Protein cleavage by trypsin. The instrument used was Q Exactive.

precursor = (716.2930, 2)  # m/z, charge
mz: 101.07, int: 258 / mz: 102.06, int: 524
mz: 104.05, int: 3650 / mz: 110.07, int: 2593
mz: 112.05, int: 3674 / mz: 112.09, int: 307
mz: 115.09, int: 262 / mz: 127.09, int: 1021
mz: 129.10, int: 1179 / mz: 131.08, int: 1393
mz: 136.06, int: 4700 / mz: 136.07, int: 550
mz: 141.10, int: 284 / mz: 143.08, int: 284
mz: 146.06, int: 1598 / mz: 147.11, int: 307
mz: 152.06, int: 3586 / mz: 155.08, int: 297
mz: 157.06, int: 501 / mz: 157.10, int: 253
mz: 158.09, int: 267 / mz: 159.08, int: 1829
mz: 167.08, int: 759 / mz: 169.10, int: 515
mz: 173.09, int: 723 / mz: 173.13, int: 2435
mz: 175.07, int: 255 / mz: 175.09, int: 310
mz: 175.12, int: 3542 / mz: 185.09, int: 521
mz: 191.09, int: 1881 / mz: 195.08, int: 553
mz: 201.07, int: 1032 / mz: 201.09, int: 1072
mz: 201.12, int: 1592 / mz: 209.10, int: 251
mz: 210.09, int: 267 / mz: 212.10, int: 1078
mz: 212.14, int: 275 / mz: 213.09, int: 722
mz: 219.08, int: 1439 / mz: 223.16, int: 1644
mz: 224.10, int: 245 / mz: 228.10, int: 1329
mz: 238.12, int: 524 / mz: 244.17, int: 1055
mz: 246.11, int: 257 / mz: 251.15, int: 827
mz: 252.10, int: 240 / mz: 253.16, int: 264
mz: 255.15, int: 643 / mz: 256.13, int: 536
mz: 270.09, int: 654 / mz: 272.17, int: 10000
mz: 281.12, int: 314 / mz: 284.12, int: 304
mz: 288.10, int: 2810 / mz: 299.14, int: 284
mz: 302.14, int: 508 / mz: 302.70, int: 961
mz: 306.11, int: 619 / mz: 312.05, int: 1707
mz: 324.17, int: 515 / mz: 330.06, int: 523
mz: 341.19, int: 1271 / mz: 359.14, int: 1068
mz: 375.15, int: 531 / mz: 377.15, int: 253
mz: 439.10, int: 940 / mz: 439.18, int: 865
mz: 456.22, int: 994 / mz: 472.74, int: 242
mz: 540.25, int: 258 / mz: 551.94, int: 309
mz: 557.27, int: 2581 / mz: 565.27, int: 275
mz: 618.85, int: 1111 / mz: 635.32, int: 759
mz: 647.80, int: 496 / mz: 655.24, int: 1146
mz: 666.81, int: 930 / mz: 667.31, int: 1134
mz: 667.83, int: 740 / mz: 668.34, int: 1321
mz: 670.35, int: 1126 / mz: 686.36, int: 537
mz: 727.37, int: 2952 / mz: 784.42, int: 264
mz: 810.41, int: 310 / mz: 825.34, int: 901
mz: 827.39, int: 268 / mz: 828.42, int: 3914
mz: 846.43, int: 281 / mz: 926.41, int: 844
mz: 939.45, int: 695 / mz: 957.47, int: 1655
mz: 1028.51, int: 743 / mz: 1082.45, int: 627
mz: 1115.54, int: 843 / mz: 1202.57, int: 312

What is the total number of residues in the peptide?
Its length is 13 residues.

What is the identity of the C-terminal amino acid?
Arginine (R)

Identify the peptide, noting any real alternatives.
MSSAETGITDS(ph)PR, 99%

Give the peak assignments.
* 102.06 = Imm-E
* 104.05 = Imm-M
* 112.09 = Imm-R-NH3
* 131.08 = int SA-CO
* 157.06 = int SS-H2O
* 158.09 = y1-NH3
* 159.08 = int SA
* 173.09 = int AE-CO
* 175.07 = int SS
* 175.12 = y1
* 191.09 = a2
* 201.07 = b2-H2O
* 201.09 = int AE
* 219.08 = b2
* 228.10 = int SSA-H2O
* 246.11 = int SSA
* 255.15 = y2-NH3
* 272.17 = y2
* 284.12 = int AET-H2O
* 288.10 = b3-H2O
* 302.14 = int AET
* 306.11 = b3
* 341.19 = y3-H3PO4
* 359.14 = b4-H2O
* 375.15 = int SSAE
* 377.15 = b4
* 439.18 = y3
* 456.22 = y4-H3PO4
* 557.27 = y5-H3PO4
* 655.24 = y5
* 667.31 = parent-H3PO4++
* 670.35 = y6-H3PO4
* 727.37 = y7-H3PO4
* 825.34 = y7
* 828.42 = y8-H3PO4
* 926.41 = y8
* 957.47 = y9-H3PO4
* 1028.51 = y10-H3PO4
* 1115.54 = y11-H3PO4
* 1202.57 = y12-H3PO4

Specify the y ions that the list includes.
y1, y2, y3, y5, y7 and y8.

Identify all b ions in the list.
b2, b3 and b4.

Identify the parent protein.
C2H2 transcription factor (rpn-4, Q1K4S1), residues 531 to 543.